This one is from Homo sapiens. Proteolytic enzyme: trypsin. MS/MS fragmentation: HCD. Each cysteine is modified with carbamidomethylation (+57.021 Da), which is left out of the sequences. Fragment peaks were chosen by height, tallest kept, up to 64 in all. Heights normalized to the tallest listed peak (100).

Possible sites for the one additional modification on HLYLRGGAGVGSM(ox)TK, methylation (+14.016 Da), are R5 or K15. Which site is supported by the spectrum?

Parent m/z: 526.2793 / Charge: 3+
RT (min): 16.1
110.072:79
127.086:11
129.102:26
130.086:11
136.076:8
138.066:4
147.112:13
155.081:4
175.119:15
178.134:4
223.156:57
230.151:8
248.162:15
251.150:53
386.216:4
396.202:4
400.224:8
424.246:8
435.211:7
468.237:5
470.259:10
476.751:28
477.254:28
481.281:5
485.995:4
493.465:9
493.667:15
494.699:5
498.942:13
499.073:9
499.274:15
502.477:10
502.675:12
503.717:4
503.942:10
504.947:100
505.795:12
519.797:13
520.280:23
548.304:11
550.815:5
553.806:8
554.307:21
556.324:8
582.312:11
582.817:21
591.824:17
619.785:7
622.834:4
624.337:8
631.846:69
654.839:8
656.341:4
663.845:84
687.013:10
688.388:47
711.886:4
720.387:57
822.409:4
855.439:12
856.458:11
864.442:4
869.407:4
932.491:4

The answer is R5, corresponding to HLYLR(me)GGAGVGSM(ox)TK. Ion evidence (y2 at 248.162, b10^2 at 519.797 and b12^2 at 591.824) fits R5, not K15.

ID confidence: 99%
Annotation:
mz,ion
504.947,precursor-64^3
663.845,y13^2
110.072,imm(H)
631.846,y13-64^2
223.156,a2
720.387,y14^2
251.150,b2
688.388,y14-64^2
129.102,y1-18
520.280,precursor-18^3
582.817,b12-18^2
591.824,b12^2
248.162,y2
519.797,b10^2
147.112,y1
548.304,b11^2
582.312,y12^2
130.086,y1-17
470.259,b9^2
654.839,y13-18^2
230.151,y2-18
136.076,imm(Y)
396.202,b3-18
656.341,b13-18^2
386.216,a3